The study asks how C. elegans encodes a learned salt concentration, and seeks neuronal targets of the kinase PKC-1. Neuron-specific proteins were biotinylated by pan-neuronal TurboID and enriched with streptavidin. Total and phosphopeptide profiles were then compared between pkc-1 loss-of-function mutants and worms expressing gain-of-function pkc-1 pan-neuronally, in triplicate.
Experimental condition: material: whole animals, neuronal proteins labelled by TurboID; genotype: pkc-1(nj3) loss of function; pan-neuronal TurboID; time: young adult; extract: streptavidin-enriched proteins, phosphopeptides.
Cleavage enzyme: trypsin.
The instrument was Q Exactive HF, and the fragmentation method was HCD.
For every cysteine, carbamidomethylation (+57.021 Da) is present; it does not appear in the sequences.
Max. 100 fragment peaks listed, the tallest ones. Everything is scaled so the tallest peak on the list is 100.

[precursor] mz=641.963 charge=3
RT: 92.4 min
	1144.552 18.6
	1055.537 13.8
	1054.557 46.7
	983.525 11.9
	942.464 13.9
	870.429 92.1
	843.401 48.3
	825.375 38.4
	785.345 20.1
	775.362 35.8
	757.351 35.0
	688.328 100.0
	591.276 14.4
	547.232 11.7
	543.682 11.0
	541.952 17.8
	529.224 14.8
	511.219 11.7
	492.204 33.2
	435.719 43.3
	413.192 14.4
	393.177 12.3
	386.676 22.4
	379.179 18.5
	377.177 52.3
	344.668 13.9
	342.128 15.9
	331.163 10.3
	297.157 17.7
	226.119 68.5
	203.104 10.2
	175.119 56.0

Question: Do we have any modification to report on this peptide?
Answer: Affirmative: phosphorylation on S11.

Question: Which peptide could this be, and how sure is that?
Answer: QETSTPQAILS[Phospho]PVDSDR (very high)

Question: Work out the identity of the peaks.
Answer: 688.328 is y(6), 870.429 is y(8)-H3PO4, 226.119 is int(PQ), 175.119 is y(1), 377.177 is y(3), 843.401 is b(8), 1054.557 is y(10)-H3PO4, 435.719 is y(8)-H3PO4 2+, 825.375 is b(8)-H2O, 757.351 is y(7)-H3PO4, 492.204 is y(4), 379.179 is y(7)-H3PO4 2+, 297.157 is int(PQA), 342.128 is b(3)-NH3, 529.224 is b(5)-H2O, 591.276 is y(5), 344.668 is y(6) 2+, 983.525 is y(9)-H3PO4, 547.232 is b(5), 331.163 is a(3)

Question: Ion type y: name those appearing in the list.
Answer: y1, y3, y4, y5 and y6.

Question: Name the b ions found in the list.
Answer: b5 and b8.